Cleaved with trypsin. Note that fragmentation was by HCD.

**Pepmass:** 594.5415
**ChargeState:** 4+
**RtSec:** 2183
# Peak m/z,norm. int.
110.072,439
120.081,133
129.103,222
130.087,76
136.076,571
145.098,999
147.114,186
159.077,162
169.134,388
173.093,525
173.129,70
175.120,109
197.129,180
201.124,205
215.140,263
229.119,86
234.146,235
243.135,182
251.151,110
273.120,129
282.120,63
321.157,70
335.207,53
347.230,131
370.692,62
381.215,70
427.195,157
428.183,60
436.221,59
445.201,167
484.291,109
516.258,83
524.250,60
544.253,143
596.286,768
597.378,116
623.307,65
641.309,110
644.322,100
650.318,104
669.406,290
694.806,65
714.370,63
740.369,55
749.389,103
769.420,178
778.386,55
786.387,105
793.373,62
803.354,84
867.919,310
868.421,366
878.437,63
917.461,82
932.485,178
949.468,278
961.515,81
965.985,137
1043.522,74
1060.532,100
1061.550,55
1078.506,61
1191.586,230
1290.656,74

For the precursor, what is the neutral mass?
2374.137 Da, found by subtracting 1.00728 from the m/z and multiplying the difference by 4.

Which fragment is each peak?
147.114 = y1 +K | 234.146 = y2 +S | 347.230 = y3 +L | 484.291 = y4 +H | 597.378 = y5 +L | 769.420 = y7 +GD | 932.485 = y8 +Y | 1060.532 = y9 +Q | 1191.586 = y10 +M | 596.286 = y10++ | 1290.656 = y11 +V | 714.370 = y12++ +H | 786.387 = y14++ +GS | 867.919 = y15++ +Y | 917.461 = y16++ +V | 965.985 = y17++ +P | 644.322 = y17+++ | 173.093 = b2 +TA | 445.201 = b5 +TGN | 129.103 = y1-H2O | 130.087 = y1-NH3 | 1043.522 = y9-NH3 | 427.195 = b5-H2O | 428.183 = b5-NH3 | 524.250 = b6-H2O | 623.307 = b7-H2O | 145.098 = a2 | 159.077 = internal-TG | 169.134 = internal-PV-CO | 173.129 = internal-LS-CO | 197.129 = internal-PV | 201.124 = internal-LS | 229.119 = internal-DL | 251.151 = internal-LH | 273.120 = internal-TGN | 282.120 = internal-GSH | 641.309 = internal-PVYGSH | 110.072 = imm H | 136.076 = imm Y | 868.421 = y15++ 13C

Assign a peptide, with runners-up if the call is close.
TATGNPVYGSHVMQYGDLHLSK
Confidence: 0.99
Also possible: none

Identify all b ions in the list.
b2 and b5.

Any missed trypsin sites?
There are none.

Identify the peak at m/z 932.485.
m/z 932.485 corresponds to y8, i.e. the last 8 residues (YGDLHLSK), charge 1+.